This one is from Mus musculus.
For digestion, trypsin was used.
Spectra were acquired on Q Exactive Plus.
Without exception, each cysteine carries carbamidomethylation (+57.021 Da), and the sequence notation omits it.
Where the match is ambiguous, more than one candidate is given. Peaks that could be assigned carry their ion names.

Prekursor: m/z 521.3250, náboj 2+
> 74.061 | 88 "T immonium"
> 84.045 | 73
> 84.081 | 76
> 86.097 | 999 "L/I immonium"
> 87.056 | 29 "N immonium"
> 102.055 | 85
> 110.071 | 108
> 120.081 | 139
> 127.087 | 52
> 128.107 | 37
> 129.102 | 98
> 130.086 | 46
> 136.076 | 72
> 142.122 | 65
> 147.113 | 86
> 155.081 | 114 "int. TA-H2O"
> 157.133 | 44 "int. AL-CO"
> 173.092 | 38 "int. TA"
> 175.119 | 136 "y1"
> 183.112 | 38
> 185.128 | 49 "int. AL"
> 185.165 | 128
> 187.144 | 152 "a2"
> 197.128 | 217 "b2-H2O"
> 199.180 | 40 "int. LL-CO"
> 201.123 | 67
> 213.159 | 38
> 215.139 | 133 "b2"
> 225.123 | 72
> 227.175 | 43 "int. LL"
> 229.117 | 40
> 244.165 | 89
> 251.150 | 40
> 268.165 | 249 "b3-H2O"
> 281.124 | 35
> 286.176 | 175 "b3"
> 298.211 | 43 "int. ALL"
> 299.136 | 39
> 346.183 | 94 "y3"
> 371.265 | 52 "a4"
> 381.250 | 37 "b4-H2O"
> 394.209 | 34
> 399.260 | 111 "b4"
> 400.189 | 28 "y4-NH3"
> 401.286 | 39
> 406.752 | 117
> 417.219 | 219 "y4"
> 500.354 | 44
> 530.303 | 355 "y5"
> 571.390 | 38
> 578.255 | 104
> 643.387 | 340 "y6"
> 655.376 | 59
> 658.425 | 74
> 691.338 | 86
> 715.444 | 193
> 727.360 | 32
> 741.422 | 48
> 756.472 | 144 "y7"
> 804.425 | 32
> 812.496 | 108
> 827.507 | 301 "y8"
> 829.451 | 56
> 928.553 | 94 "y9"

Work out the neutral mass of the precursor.
It is 1040.635 Da, since (m/z − 1.00728) × 2 gives that value.

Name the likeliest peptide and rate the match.
ITALLIAGNR
Conf.: confident

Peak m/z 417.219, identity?
m/z 417.219 is labelled y4, which refers to the last 4 residues (AGNR), charge 1+.

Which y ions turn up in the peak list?
y1, y3, y4, y5, y6, y7, y8 and y9.